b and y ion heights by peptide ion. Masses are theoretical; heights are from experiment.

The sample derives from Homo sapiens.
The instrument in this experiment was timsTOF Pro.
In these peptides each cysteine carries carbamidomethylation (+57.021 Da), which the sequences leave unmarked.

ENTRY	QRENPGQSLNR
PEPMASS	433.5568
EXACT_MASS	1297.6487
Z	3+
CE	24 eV
#Product m/z  Intensity  annotation
285.167  0.54  b2
289.162  0.51  y2
313.156  0.71  b5^2+
341.667  0.63  b6^2+
386.209  0.32  y7^2+
402.246  0.34  y3
405.696  0.69  b7^2+
414.210  0.49  b3
489.278  1.00  y4
528.253  0.66  b4
617.337  0.91  y5
674.358  0.46  y6
682.327  0.97  b6
771.411  0.37  y7
810.385  0.48  b7
897.417  0.23  b8
//

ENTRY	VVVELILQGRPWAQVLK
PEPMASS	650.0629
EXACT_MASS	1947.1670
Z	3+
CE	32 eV
#Product m/z  Intensity  annotation
298.213  0.16  b3
359.265  0.51  y3
427.255  0.43  b4
527.811  0.81  y9^2+
540.339  0.53  b5
554.348  0.44  b10^2+
591.841  0.25  y10^2+
648.383  0.43  y11^2+
653.423  0.26  b6
704.925  0.37  y12^2+
761.467  0.43  y13^2+
825.988  0.72  y14^2+
841.493  0.33  y7
875.522  1.00  y15^2+
925.057  0.44  y16^2+
1295.758  0.05  y11
1408.842  0.14  y12
//

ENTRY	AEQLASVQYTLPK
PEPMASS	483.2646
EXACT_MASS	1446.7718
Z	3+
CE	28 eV
#Product m/z  Intensity  annotation
244.166  0.84  y2
311.184  0.53  y5^2+
329.146  0.61  b3
357.250  0.79  y3
424.747  0.67  y7^2+
442.230  0.75  b4
458.297  0.50  y4
513.267  0.49  b5
600.299  1.00  b6
621.361  0.39  y5
624.353  0.43  y11^2+
699.367  0.53  b7
749.419  0.68  y6
935.520  0.59  y8
1006.557  0.41  y9
//

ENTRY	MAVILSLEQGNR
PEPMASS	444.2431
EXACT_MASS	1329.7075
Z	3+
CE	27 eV
#Product m/z  Intensity  annotation
474.242  0.65  y4
528.321  0.70  b5
603.284  0.70  y5
716.369  0.56  y6
803.401  0.55  y7
916.485  0.66  y8
1029.569  1.00  y9
//

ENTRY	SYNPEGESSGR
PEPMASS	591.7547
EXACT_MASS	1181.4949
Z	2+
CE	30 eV
#Product m/z  Intensity  annotation
251.103  0.15  b2
319.172  0.17  y3
365.146  0.03  b3
406.204  0.34  y4
535.247  0.18  y5
592.269  0.58  y6
721.311  0.16  y7
818.364  1.00  y8
932.407  0.17  y9
//

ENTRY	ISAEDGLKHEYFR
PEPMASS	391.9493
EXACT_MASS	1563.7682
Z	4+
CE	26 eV
#Product m/z  Intensity  annotation
440.227  0.60  y6^2+
485.251  0.58  y3
525.280  1.00  y8^2+
614.293  0.57  y4
751.352  0.96  y5
879.447  0.16  y6
//

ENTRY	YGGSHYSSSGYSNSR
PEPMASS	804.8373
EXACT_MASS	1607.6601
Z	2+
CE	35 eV
#Product m/z  Intensity  annotation
502.204  0.62  b5
665.268  0.54  b6
752.300  1.00  b7
770.343  0.44  y7
839.332  0.46  b8
857.375  0.45  y8
944.407  0.41  y9
1107.470  0.20  y10
//

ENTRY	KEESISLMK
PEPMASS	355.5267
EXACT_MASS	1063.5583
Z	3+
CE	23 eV
#Product m/z  Intensity  annotation
387.187  1.00  b3
391.237  0.58  y3
474.219  0.93  b4
478.269  0.83  y4
587.304  0.76  b5
//

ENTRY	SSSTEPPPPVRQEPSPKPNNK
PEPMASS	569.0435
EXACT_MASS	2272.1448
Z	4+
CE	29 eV
#Product m/z  Intensity  annotation
261.156  0.89  y2
632.320  1.00  b12^2+
794.434  0.80  y14^2+
842.960  0.59  y15^2+
881.484  0.66  y8
//

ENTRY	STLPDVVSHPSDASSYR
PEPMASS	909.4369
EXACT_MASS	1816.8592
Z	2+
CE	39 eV
#Product m/z  Intensity  annotation
512.246  0.52  y4
583.283  0.29  y5
698.310  0.99  y6
785.342  0.70  y7
799.420  1.00  b8
882.395  0.85  y8
936.479  0.49  b9
1019.454  0.65  y9
1205.555  0.66  y11
1235.590  0.41  b12
1304.623  0.27  y12
//